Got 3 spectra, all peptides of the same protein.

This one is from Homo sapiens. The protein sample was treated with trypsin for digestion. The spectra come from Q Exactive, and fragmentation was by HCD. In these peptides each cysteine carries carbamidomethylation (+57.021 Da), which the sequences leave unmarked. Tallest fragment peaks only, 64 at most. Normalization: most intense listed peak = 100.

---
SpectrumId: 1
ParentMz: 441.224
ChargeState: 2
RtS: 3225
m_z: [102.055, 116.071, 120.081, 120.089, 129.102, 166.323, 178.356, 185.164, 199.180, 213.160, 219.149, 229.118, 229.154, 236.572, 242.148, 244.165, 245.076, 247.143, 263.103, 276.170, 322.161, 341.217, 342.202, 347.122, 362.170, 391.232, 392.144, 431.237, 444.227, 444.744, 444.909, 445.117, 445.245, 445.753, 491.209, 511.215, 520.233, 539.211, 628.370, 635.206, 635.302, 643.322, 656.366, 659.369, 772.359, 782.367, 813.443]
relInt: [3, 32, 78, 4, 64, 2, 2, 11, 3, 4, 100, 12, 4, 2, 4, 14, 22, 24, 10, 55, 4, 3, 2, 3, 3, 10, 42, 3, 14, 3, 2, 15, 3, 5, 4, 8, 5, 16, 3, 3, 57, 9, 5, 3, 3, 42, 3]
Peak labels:
ion	m/z
y1 +P	116.071
y2 +K	244.165
y3 +F	391.232
y5 +DE	635.302
y6 +F	782.367
b2 +VF	247.143
b3 +D	362.170
b4 +E	491.209
a2	219.149
internal DE	245.076
internal FD	263.103
internal FK	276.170
internal FDE	392.144
internal FDEF	539.211
imm(E)	102.055
imm(F)	120.081
Putative IDs:
* VFDEFKP, 0.99

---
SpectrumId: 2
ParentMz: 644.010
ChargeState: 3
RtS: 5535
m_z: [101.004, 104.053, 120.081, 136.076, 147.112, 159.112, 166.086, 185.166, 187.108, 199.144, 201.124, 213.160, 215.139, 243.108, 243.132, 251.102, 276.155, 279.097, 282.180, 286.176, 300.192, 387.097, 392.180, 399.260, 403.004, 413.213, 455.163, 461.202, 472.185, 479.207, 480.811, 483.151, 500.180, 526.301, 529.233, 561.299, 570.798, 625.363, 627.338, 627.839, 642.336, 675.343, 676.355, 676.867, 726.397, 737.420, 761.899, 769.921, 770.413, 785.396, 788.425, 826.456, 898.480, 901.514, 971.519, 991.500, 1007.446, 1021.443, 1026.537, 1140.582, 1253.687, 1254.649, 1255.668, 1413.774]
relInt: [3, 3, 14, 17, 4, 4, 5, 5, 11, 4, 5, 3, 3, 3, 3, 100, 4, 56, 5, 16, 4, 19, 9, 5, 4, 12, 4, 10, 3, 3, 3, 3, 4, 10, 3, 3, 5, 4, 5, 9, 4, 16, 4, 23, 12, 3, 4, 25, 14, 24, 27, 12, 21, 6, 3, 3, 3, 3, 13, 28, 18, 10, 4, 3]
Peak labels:
ion	m/z
y1 +K	147.112
y2 +E	276.155
y3 +H	413.213
y4 +L	526.301
y5 +V	625.363
y6 +C	785.396
y7 +L	898.480
y8 +Q	1026.537
y9 +N	1140.582
y9++	570.798
y10++ +L	627.338
y11++ +V	676.867
y12++ +V	726.397
y13++ +S	769.921
y14++ +L	826.456
b2 +DY	279.097
b3 +L	392.180
b4 +S	479.207
b4-H2O	461.202
a2	251.102
internal SV-CO	159.112
internal VL-CO	185.166
internal SV	187.108
internal VV	199.144
internal LS	201.124
internal VL	213.160
internal NQ	243.108
internal LSV-H2O	282.180
internal SVV	286.176
internal LSV	300.192
internal LSVV	399.260
imm(Y)	136.076
Putative IDs:
* DYLSVVLNQLCVLHEK, 0.99

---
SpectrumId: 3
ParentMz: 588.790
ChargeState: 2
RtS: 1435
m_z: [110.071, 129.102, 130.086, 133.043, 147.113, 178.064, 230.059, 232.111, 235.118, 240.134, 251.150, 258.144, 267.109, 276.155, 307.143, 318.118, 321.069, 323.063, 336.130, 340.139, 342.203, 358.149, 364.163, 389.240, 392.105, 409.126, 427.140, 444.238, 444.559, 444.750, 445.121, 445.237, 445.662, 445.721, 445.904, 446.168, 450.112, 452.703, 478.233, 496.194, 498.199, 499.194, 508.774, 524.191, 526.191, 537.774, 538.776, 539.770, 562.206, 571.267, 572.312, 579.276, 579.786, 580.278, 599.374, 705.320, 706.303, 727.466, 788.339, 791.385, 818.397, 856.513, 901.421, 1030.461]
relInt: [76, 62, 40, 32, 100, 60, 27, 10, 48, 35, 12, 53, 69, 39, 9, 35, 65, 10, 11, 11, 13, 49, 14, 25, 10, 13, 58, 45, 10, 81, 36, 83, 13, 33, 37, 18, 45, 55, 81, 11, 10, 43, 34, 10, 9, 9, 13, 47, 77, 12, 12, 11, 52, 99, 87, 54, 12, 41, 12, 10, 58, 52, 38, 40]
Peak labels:
ion	m/z
y1 +K	147.113
y2 +E	276.155
y3 +L	389.240
y5 +PL	599.374
y6 +K	727.466
y7 +E	856.513
y8++ +C	508.774
b2 +CC	321.069
b3 +E	450.112
b6 +KPL	788.339
b7 +L	901.421
b8 +E	1030.461
y1-H2O	129.102
y1-NH3	130.086
y2-H2O	258.144
a1	133.043
prec-H2O++	579.786
prec-NH3++	580.278
Putative IDs:
* CCEKPLLEK, 0.99

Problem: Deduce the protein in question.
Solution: Albumin (ALB, P02768).

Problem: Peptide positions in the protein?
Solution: CCEKPLLEK (302-310), VFDEFKP (397-403), DYLSVVLNQLCVLHEK (475-490).

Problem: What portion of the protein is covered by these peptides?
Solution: They cover 5% of the protein, 32 of its 609 residues.